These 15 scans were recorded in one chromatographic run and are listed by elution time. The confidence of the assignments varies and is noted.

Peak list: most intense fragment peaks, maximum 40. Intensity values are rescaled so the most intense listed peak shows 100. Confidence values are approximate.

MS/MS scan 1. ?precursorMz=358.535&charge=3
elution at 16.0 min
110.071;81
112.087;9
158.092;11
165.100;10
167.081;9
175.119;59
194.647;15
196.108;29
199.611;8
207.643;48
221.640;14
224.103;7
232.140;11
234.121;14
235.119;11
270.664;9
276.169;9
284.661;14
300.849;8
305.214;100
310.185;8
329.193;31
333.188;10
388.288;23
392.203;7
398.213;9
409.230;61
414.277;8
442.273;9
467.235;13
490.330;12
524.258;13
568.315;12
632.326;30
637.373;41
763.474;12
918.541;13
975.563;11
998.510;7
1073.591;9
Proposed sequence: [+304.2071]-HGS[-18.0106]PPHR (85%); else something unlisted (15%)
PTMs: a TMTpro tag on the N-terminus and dehydration on S3
Calculated mass: 1072.5851 Da
Backbone bonds with an ion: 4 of 6
Organism: Rattus norvegicus
Residues whose order the peaks leave open: G2-S3, P5-H6
Identified fragments: 110.07 Imm-H; 112.09 Imm-R-NH3; 158.09 y1-NH3; 175.12 y1; 221.64 b1²⁺; 224.10 int(GS[-18.0106]P); 284.66 b3²⁺; 305.21 whole tag; 333.19 b4²⁺; 392.20 y3-NH3; 409.23 y3; 414.28 a1; 442.27 b1; 568.32 b3; 632.33 y6; 1073.59 parent

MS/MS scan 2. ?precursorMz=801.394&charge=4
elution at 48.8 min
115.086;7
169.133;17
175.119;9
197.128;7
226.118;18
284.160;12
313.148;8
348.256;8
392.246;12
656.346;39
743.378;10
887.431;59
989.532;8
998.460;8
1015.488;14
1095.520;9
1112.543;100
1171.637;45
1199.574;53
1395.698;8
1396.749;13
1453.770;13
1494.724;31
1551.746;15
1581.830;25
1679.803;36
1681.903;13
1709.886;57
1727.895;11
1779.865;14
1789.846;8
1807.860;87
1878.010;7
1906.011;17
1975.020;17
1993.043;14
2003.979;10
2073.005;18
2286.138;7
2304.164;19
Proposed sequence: [+304.2071]-SPS[+79.9663]Q[+0.9840]QRLSPQGQQPVSPQSGSPQQQR (50%); else [+304.2071]-SPS[+79.9663]QQ[+0.9840]RLSPQGQQPVSPQSGSPQQQR (40%); else something unlisted (10%)
Organism: Rattus norvegicus
Identified fragments for the first candidate: 169.13 int(PV-CO); 175.12 y1; 197.13 int(PV); 226.12 int(PQ); 284.16 int(PVS); 313.15 int(SPQ); 392.25 b1; 656.35 y5; 743.38 y6; 887.43 y8; 998.46 y9-NH3; 1015.49 y9; 1095.52 y10-NH3; 1112.54 y10; 1171.64 b8-H3PO4; 1199.57 y11; 1395.70 y13; 1396.75 b10-H3PO4; 1453.77 b11-H3PO4; 1494.72 b10; 1551.75 b11; 1581.83 b12-H3PO4; 1679.80 b12; 1709.89 b13-H3PO4; 1779.87 a13; 1789.85 b13-H2O; 1807.86 b13; 1906.01 b15-H3PO4; 1993.04 b16-H3PO4; 2003.98 b15; 2073.01 b16-H2O

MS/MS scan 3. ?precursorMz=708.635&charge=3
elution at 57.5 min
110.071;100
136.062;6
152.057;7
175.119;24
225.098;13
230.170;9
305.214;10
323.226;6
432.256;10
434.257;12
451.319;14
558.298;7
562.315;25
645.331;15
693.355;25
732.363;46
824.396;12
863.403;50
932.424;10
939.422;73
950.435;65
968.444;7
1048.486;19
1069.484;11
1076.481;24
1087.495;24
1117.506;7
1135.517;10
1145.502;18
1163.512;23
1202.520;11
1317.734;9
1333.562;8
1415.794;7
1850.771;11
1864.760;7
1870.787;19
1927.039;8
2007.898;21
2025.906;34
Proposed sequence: [+304.2071]-EQMMN[+0.9840]HS[+79.9663]MSSGSGSLR (85%); else something unlisted (15%)
PTMs: a TMTpro tag on the N-terminus, deamidation on N5 and phosphorylation on S7
Calculated mass: 2122.8808 Da
Backbone bonds with an ion: 8 of 15
Organism: Rattus norvegicus
Residues whose order the peaks leave open: S7-S12, G13-L15
Identified fragments: 110.07 Imm-H; 175.12 y1; 305.21 whole tag; 432.26 y4; 434.26 b1; 558.30 y6-H2O; 562.32 b2; 645.33 y7-H2O; 693.36 b3; 732.36 y8-H2O; 824.40 b4; 863.40 y9-H2O; 939.42 b5; 950.44 y10-H3PO4; 1048.49 a6; 1076.48 b6; 1087.50 y11-H3PO4; 1145.50 b7-H3PO4; 1202.52 y12-H3PO4; 1333.56 y13-H3PO4

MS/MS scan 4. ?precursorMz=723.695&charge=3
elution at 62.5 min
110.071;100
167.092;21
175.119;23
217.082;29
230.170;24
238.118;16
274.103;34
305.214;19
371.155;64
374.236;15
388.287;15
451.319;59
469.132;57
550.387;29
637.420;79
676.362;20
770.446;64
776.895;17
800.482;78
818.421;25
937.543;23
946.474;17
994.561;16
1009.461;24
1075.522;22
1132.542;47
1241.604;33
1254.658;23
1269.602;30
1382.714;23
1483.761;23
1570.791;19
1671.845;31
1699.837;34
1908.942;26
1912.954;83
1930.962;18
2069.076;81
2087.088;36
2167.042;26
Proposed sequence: [+304.2071]-S[+79.9663]LESDQEGHYSVK[+304.2071] as its M+2 isotope (80%); else [+304.2071]-SLES[+79.9663]DQEGHYSVK[+304.2071] as its M+2 isotope (15%)
The peaks do not settle the modification site.
Identified fragments for the first candidate: 110.07 Imm-H; 305.21 whole tag; 451.32 y1; 550.39 y2; 637.42 y3; 800.48 y4; 818.42 b5-H3PO4; 937.54 y5; 946.47 b6-H3PO4; 994.56 y6; 1075.52 b7-H3PO4; 1132.54 b8-H3PO4; 1269.60 b9-H3PO4; 2167.04 parent

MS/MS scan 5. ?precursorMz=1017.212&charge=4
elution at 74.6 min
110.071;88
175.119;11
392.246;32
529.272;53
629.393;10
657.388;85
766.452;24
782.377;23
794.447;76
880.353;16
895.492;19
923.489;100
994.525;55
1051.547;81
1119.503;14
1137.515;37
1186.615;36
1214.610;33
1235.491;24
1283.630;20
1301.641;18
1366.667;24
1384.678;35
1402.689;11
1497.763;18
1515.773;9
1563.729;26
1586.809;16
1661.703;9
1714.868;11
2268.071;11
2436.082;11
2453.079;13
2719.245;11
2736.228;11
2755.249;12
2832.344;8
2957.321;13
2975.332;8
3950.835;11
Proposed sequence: [+304.2071]-SPPAHEAGYSTLAQSYTSDHPSELPEEPSS[+79.9663]PQER (80%); else [+304.2071]-SPPAHEAGYSTLAQSYTSDHPSELPEEPS[+79.9663]SPQER (15%)
The peaks do not settle the modification site.
Organism: Rattus norvegicus
Identified fragments for the first candidate: 110.07 Imm-H; 175.12 y1; 392.25 b1; 529.27 y4; 629.39 a4; 657.39 b4; 766.45 a5; 782.38 y7-H3PO4; 794.45 b5; 880.35 y7; 895.49 a6; 923.49 b6; 994.53 b7; 1051.55 b8; 1137.52 y10-H3PO4; 1186.62 a9; 1214.61 b9; 1235.49 y10; 1283.63 b10-H2O; 1301.64 b10; 1384.68 b11-H2O; 1402.69 b11; 1497.76 b12-H2O; 1515.77 b12; 1563.73 y14-H3PO4; 1586.81 b13; 1661.70 y14; 1714.87 b14; 2268.07 b19; 2453.08 y22-H3PO4

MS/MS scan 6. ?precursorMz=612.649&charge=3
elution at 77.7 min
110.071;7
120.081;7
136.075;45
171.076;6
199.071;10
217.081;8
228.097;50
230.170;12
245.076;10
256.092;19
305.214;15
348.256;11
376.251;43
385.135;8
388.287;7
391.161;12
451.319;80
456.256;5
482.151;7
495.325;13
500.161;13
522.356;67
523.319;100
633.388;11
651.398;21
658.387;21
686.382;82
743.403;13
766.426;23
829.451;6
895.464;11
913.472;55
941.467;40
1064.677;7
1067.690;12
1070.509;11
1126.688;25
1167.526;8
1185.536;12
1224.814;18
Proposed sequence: [+304.2071]-AFYGS[-18.0106]EEDEAK[+304.2071] (65%); else [+304.2071]-AFYGSE[-18.0106]EDEAK[+304.2071] (20%)
The peaks do not settle the modification site.
Identified fragments for the first candidate: 120.08 Imm-F; 136.08 Imm-Y; 171.08 int(S[-18.0106]E-CO); 199.07 int(S[-18.0106]E); 217.08 int(ED-CO); 245.08 int(ED); 256.09 int(GS[-18.0106]E); 305.21 whole tag; 348.26 a1; 376.25 b1; 385.14 int(GS[-18.0106]EE); 451.32 y1; 495.33 a2; 522.36 y2; 523.32 b2; 633.39 y3-H2O; 651.40 y3; 658.39 a3; 686.38 b3; 743.40 b4; 766.43 y4; 895.46 y5; 913.47 a6; 941.47 b6; 1070.51 b7; 1167.53 b8-H2O; 1185.54 b8

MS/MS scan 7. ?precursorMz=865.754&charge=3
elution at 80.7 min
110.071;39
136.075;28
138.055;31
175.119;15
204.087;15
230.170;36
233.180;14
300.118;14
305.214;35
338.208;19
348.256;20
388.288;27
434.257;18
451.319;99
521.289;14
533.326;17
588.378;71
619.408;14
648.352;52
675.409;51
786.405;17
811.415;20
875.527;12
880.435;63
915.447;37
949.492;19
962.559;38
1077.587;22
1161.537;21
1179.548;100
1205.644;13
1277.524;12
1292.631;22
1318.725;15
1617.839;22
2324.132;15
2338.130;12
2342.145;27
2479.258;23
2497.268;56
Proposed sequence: [+304.2071]-EVDYS[+79.9663]PSDIQDSSLSHK[+304.2071] (98%)
PTMs: a TMTpro tag on the N-terminus, phosphorylation on S5 and a TMTpro tag on K17
Calculated mass: 2594.2398 Da
Backbone bonds with an ion: 13 of 16
Organism: Rattus norvegicus
Peptide ends: one end was not made by the enzyme
Residues whose order the peaks leave open: P6-D8, S13-L14
Identified fragments: 110.07 Imm-H; 136.08 Imm-Y; 300.12 int(PSD); 305.21 whole tag; 338.21 y3²⁺; 434.26 b1; 451.32 y1; 533.33 b2; 588.38 y2; 648.35 b3; 675.41 y3; 811.42 b4; 875.53 y5; 880.44 b5-H3PO4; 962.56 y6; 1077.59 y7; 1179.55 b8-H3PO4; 1205.64 y8; 1277.52 b8; 1292.63 b9-H3PO4; 1318.73 y9; 1617.84 y12

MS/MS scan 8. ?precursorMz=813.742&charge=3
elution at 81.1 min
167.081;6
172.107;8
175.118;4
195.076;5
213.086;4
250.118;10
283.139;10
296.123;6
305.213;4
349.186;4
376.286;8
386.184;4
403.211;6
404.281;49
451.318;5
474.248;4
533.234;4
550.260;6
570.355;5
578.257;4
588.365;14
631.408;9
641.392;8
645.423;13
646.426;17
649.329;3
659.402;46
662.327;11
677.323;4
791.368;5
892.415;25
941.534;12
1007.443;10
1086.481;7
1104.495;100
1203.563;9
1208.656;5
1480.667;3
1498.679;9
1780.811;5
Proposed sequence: [+304.2071]-VPSAPGQES[-18.0106]PVPDTESTAPMR (65%); else [+304.2071]-VPSAPGQE[-18.0106]SPVPDTESTAPMR (20%)
The peaks do not settle the modification site.
Identified fragments for the first candidate: 167.08 int(S[-18.0106]P); 175.12 y1; 213.09 int(PD); 283.14 int(PGQ); 296.12 int(ES[-18.0106]P); 305.21 whole tag; 376.29 a1; 386.18 y3-NH3; 403.21 y3; 404.28 b1; 474.25 y4; 570.36 b3-H2O; 578.26 int(PGQES[-18.0106]P); 588.37 b3; 631.41 a4; 641.39 b4-H2O; 659.40 b4; 662.33 y6; 791.37 y7; 892.42 y8; 941.53 b7; 1007.44 y9; 1086.48 y10-H2O; 1104.50 y10; 1203.56 y11; 1480.67 y14-H2O; 1498.68 y14; 1780.81 y17

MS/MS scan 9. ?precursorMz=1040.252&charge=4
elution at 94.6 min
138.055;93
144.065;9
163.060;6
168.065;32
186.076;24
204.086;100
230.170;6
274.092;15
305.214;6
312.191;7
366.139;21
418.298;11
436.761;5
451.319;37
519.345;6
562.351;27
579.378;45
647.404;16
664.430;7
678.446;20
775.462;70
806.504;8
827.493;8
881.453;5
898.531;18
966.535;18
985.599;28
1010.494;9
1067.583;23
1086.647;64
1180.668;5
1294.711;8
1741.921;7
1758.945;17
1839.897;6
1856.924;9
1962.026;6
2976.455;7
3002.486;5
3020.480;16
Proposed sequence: [+304.2071]-IEVEPM[+15.9949]EIETTEEELSLDIEPTPEDTTEEGK[+304.2071] as its M+1 isotope (40%); else something unlisted (60%)
Identified fragments: 305.21 whole tag; 418.30 b1; 451.32 y1; 519.35 a2; 775.46 b4

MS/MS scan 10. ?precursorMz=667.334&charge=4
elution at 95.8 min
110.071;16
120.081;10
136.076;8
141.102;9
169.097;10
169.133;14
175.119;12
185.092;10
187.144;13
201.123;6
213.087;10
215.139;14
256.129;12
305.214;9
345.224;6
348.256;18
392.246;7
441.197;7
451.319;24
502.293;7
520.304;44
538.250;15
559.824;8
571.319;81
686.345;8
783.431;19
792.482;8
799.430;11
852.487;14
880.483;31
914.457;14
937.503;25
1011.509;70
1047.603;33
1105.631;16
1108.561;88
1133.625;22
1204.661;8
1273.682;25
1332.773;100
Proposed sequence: [+304.2071]-SQPPS[+79.9663]PGPVASPAPPDLDPEAVR as its M+1 isotope (98%)
PTMs: a TMTpro tag on the N-terminus and phosphorylation on S5
Calculated mass: 2664.3121 Da
Backbone bonds with an ion: 10 of 22
Organism: Rattus norvegicus
Residues whose order the peaks leave open: P3-A13, P19-E20, A21-V22
Identified fragments: 141.10 int(PA-CO); 169.10 int(PA); 175.12 y1; 185.09 int(SP); 213.09 int(PD); 256.13 int(ASP); 305.21 whole tag; 345.22 y3; 392.25 b1; 441.20 int(PDLD); 502.29 b2-H2O; 520.30 b2; 538.25 int(PPDLD); 571.32 y5; 686.35 y6; 783.43 b5-H3PO4; 799.43 y7; 880.48 b6-H3PO4; 914.46 y8; 937.50 b7-H3PO4; 1011.51 y9; 1108.56 y10; 1133.63 b9-H3PO4; 1204.66 b10-H3PO4

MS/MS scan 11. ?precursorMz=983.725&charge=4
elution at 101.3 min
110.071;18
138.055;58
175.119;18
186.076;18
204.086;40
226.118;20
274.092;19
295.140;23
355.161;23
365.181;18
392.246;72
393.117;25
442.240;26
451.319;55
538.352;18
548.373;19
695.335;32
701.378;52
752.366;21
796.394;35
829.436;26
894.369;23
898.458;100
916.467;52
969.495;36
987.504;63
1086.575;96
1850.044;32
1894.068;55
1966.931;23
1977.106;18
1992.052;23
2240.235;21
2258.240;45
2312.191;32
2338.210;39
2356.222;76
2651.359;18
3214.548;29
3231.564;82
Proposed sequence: [+304.2071]-SPPDQSAVPNT[+79.9663]PPST[+79.9663]PVK[+304.2071]LEGGLPQEPTS[+79.9663]R (35%); else [+304.2071]-SPPDQSAVPNT[+79.9663]PPST[+79.9663]PVK[+304.2071]LEGGLPQEPT[+79.9663]SR (20%); else [+304.2071]-SPPDQSAVPNT[+79.9663]PPS[+79.9663]TPVK[+304.2071]LEGGLPQEPTS[+79.9663]R (15%); else [+304.2071]-SPPDQSAVPNT[+79.9663]PPS[+79.9663]TPVK[+304.2071]LEGGLPQEPT[+79.9663]SR (10%); else something unlisted (20%)
The peaks do not settle the modification site.
Organism: Rattus norvegicus
Identified fragments for the first candidate: 175.12 y1; 226.12 int(PQ); 355.16 int(PQE); 392.25 b1; 393.12 int(PNT[+79.9663]); 442.24 y4-H3PO4; 701.38 b4; 796.39 y7-H3PO4; 829.44 b5; 894.37 y7; 898.46 y13²⁺; 916.47 b6; 969.50 b7-H2O; 987.50 b7; 1086.58 b8; 1894.07 y15-H3PO4; 1992.05 y15; 2356.22 y19-H3PO4

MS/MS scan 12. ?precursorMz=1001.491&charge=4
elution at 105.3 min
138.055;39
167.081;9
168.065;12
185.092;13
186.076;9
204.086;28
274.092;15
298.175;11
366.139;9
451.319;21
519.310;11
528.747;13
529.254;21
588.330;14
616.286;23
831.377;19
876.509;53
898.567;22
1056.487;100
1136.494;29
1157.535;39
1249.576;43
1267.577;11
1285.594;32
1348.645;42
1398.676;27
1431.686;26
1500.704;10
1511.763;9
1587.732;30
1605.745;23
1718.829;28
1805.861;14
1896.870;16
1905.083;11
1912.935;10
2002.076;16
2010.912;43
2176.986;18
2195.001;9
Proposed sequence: [+304.2071]-VDS[+79.9663]PSHELVTSSLC[+57.0215]NPSPSLILQTPQSQSPRPC[+57.0215] (95%)
PTMs: a TMTpro tag on the N-terminus, phosphorylation on S3, carbamidomethylation on C14 and carbamidomethylation on C33
Calculated mass: 4001.9189 Da
Backbone bonds with an ion: 16 of 32
Organism: Rattus norvegicus
Peptide ends: one end was not made by the enzyme
Residues whose order the peaks leave open: V1-D2, S3-E7, T10-C14, P16-S17, P18-L20, P25-Q26, S27-Q28, P30-P32
Identified fragments: 167.08 int(PS-H2O); 185.09 int(PS); 298.18 int(PSL); 519.31 b2; 528.75 y9²⁺; 529.25 y4; 588.33 b3-H3PO4; 616.29 y5; 831.38 y7; 1056.49 y9; 1136.49 b7; 1157.54 y10; 1249.58 b8; 1267.58 y11-H2O; 1285.59 y11; 1348.65 b9; 1398.68 y12; 1431.69 b10-H2O; 1511.76 y13; 1605.75 b12-H2O; 1718.83 b13-H2O; 1896.87 b14; 1912.94 b32²⁺; 2010.91 b15; 2176.99 b17-H2O; 2195.00 b17

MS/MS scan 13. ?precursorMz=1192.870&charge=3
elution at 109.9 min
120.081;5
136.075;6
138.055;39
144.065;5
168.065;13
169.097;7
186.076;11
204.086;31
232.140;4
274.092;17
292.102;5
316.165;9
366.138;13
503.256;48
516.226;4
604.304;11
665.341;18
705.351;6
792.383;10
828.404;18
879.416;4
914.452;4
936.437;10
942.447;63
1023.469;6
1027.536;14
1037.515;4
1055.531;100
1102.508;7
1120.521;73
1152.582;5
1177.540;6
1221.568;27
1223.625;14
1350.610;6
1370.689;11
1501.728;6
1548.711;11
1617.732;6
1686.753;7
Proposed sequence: [+304.2071]-SGSEYNLPAFMSLC[+57.0215]S[+79.9663]PTETPSGSSTTPSSGR (85%); else [+304.2071]-SGSEYNLPAFMS[+79.9663]LC[+57.0215]SPTETPSGSSTTPSSGR (10%)
The peaks do not settle the modification site.
PTMs: a TMTpro tag on the N-terminus, carbamidomethylation on C14 and phosphorylation on S15
Calculated mass: 3575.5758 Da
Backbone bonds with an ion: 20 of 30
Organism: Rattus norvegicus
Residues whose order the peaks leave open: S1-E4, S12-S15, P16-T17, P27-S29, G30-R31
Identified fragments for the first candidate: 120.08 Imm-F; 136.08 Imm-Y; 169.10 int(PA); 232.14 y2; 316.17 int(PAF); 503.26 y5; 604.30 y6; 665.34 b4; 705.35 y7; 792.38 y8; 828.40 b5; 879.42 y9; 914.45 a6; 936.44 y10; 942.45 b6; 1023.47 y11; 1027.54 a7; 1037.52 b7-H2O; 1055.53 b7; 1102.51 y12-H2O; 1120.52 y12; 1152.58 b8; 1221.57 y13; 1223.63 b9; 1350.61 y14; 1370.69 b10; 1501.73 b11; 1548.71 y16; 1617.73 y17-H3PO4

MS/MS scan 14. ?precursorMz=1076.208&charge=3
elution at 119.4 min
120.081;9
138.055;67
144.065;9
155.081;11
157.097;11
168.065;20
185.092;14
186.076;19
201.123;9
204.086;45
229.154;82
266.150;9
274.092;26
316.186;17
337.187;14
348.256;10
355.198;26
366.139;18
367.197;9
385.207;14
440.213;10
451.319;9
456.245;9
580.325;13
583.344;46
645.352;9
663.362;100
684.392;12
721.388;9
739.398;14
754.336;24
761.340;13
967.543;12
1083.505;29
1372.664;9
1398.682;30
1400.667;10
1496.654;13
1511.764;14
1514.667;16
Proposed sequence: [+304.2071]-SSTT[+79.9663]PPQSQTDLFSLADVPSVTPGLSPL (90%)
PTMs: a TMTpro tag on the N-terminus and phosphorylation on T4
Calculated mass: 3225.6019 Da
Backbone bonds with an ion: 9 of 27
Organism: Rattus norvegicus
Peptide ends: one end was not made by the enzyme
Residues whose order the peaks leave open: S1-T3, P5-Q7, S8-D11, L12-V18, P19-V21, P23-L25, P27-L28
Identified fragments: 120.08 Imm-F; 155.08 int(PG); 157.10 int(PS-CO); 185.09 int(PS); 201.12 int(SL); 229.15 y2; 316.19 y3; 355.20 int(VTPG); 385.21 int(PSVT); 580.33 b3; 583.34 y6; 663.36 b4-H3PO4; 684.39 y7; 761.34 b4; 967.54 y10; 1083.51 b7; 1496.65 b11-H2O; 1514.67 b11

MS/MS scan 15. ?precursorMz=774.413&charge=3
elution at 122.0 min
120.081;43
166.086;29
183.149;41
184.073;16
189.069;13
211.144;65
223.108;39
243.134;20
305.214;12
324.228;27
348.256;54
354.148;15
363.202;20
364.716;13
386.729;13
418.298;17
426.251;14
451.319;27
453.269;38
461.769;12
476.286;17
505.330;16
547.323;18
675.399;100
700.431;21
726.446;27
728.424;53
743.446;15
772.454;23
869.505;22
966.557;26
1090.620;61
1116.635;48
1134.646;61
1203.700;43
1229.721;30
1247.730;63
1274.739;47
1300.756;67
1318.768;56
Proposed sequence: [+304.2071]-LSTS[+79.9663]PPPPAIAVPLLEMGF (85%); else [+304.2071]-LST[+79.9663]SPPPPAIAVPLLEMGF (10%)
The peaks do not settle the modification site.
PTMs: a TMTpro tag on the N-terminus and phosphorylation on S4
Calculated mass: 2320.2114 Da
Backbone bonds with an ion: 5 of 18
Organism: Rattus norvegicus
Peptide ends: one end was not made by the enzyme
Residues whose order the peaks leave open: T3-E16
Identified fragments for the first candidate: 120.08 Imm-F; 166.09 y1; 223.11 y2; 305.21 whole tag; 324.23 int(PLL); 354.15 y3; 363.20 int(PPPA); 418.30 b1; 453.27 int(PLLE); 476.29 int(PPPAI); 505.33 b2; 547.32 int(PPPAIA); 675.40 b4-H3PO4; 772.45 b5-H3PO4; 869.51 b6-H3PO4; 966.56 b7-H3PO4; 1134.65 b9-H3PO4; 1247.73 b10-H3PO4; 1318.77 b11-H3PO4

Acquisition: Source organism: Rattus norvegicus. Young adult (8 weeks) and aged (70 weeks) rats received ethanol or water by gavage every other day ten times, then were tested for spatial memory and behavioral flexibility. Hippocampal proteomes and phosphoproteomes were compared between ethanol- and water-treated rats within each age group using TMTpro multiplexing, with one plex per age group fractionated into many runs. The sample: material: hippocampus; time: aged (70 weeks old at start); extract: phosphopeptide enrichment; tmt mix: ethanol gavage and water gavage rats; fraction: 4. The peptides come from proteins digested with trypsin. The instrument in this experiment was Q Exactive HF.